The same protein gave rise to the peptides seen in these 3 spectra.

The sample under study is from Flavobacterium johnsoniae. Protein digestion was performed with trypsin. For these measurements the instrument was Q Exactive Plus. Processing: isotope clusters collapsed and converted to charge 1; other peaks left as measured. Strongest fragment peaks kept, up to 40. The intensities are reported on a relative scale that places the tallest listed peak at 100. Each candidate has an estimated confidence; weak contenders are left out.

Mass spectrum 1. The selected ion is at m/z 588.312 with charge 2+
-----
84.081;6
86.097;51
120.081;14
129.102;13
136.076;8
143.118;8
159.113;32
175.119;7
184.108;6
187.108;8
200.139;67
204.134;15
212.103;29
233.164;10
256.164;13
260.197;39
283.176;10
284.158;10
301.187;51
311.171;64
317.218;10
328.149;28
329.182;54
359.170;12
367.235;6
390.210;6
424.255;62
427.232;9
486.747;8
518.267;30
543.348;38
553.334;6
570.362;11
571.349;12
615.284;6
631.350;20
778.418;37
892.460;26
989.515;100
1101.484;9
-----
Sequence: SVPNFIQTNR
Probability: 0.99
Marked peaks: y8 = 989.515 | internal VPN = 311.171 | imm L/I = 86.097 | y6 = 778.418 | a2 = 159.113 | y4 = 518.267 | y7 = 892.460 | y5 = 631.350 | imm F = 120.081 | a3 = 256.164 | internal PNF = 359.170 | b3 = 284.158 | y8-NH3 2+ = 486.747 | b2 = 187.108 | y1 = 175.119 | y3 = 390.210

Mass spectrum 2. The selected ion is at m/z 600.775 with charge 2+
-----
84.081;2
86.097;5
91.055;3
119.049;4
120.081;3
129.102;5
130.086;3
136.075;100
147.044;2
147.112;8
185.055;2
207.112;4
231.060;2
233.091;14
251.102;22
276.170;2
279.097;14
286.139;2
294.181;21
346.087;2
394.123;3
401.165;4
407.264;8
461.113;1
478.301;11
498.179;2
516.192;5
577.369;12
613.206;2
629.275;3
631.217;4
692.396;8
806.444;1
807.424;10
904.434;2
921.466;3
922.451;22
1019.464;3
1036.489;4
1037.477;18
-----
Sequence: YDDN[Deamidated]DVAIFK
Probability: 0.99
Marked peaks: imm Y = 136.075 | a2 = 251.102 | y8 = 922.451 | y2 = 294.181 | y9 = 1037.477 | b2 = 279.097 | y5 = 577.369 | y4 = 478.301 | y7 = 807.424 | y6 = 692.396 | y3 = 407.264 | y1 = 147.112 | y1-H2O = 129.102 | imm L/I = 86.097 | internal N[Deamidated]DVA = 401.165 | b3 = 394.123 | y9-H2O = 1019.464 | y1-NH3 = 130.086 | imm F = 120.081 | imm K-NH3 = 84.081 | internal DVA = 286.139 | internal DDN[Deamidated] = 346.087 | y2-H2O = 276.170 | y8-H2O = 904.434 | internal DD = 231.060 | internal DDN[Deamidated]D = 461.113

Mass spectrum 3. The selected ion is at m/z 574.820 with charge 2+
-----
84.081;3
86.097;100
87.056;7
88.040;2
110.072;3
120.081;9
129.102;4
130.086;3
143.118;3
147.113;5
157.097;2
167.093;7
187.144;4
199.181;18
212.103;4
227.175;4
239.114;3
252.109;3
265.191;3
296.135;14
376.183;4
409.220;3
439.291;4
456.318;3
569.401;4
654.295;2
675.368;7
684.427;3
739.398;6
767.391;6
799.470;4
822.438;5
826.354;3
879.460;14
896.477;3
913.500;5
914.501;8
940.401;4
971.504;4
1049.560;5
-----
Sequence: VGLGFSLVNDK
Probability: 0.99
Marked peaks: imm L/I = 86.097 | y8 = 879.460 | imm F = 120.081 | imm N = 87.056 | y6 = 675.368 | y10 = 1049.560 | y7 = 822.438 | y1 = 147.113 | y3 = 376.183 | a2 = 129.102 | imm K-NH3 = 84.081 | y1-NH3 = 130.086 | imm D = 88.040 | b2 = 157.097

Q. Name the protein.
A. Type IX secretion system membrane protein PorP/SprF (Fjoh_3951, A5FCV6).

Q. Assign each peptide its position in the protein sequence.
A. VGLGFSLVNDK (77-87), SVPNFIQTNR (167-176), YDDNDVAIFK (177-186).

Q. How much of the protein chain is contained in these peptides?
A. Covered: 31 of 303 residues = 10%.